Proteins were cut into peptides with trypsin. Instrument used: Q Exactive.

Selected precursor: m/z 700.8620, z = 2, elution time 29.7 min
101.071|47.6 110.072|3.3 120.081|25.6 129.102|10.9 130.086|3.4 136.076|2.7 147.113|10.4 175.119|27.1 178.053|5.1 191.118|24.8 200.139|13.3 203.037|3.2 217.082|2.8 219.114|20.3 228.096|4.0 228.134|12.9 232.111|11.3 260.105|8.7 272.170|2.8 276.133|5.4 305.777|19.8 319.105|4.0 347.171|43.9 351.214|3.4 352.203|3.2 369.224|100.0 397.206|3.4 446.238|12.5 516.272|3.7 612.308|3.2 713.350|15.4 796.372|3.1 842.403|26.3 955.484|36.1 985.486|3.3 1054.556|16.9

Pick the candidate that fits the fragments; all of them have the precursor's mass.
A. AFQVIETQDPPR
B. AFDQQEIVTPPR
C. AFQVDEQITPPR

A = AFQVIETQDPPR. Compare the matched b and y ions: 11 for A, 4 for B and 8 for C.

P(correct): 0.99
Annotated peaks: y1 +R at 175.119 | y2 +P at 272.170 | y3 +P at 369.224 | y5 +QD at 612.308 | y6 +T at 713.350 | y7 +E at 842.403 | y8 +I at 955.484 | y9 +V at 1054.556 | b2 +AF at 219.114 | b3 +Q at 347.171 | b4 +V at 446.238 | y3-H2O at 351.214 | y3-NH3 at 352.203 | a2 at 191.118 | QV-CO internal at 200.139 | QV internal at 228.134 | FQ internal at 276.133 | imm Q at 101.071 | imm F at 120.081